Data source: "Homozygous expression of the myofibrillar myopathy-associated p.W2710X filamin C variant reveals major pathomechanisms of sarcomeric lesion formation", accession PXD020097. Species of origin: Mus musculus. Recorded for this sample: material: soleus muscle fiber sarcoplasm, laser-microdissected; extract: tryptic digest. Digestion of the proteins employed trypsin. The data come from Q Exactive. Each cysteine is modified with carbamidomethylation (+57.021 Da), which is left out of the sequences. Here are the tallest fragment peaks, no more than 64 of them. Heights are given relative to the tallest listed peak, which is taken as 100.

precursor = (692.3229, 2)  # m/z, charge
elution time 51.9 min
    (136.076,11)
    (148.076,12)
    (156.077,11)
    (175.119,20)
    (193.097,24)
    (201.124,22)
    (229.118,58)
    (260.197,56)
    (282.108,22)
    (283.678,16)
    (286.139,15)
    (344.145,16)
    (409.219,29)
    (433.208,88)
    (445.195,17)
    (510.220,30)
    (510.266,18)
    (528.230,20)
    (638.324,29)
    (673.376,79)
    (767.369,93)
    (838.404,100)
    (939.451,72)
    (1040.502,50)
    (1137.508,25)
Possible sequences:
1. (fo)-TVDTTAEQTSFR (80%)
2. T(fo)VDTTAEQTSFR (5%)
The peaks do not settle the modification site.
Organism: Mus musculus
Fragment annotation, taking the likeliest candidate:
y1: 175.119
y3: 409.219
y4: 510.266
y5: 638.324
y6: 767.369
y7: 838.404
y8: 939.451
y9: 1040.502
b2: 229.118
b3: 344.145
b4: 445.195
y10-H2O: 1137.508
b5-H2O: 528.230
a2: 201.124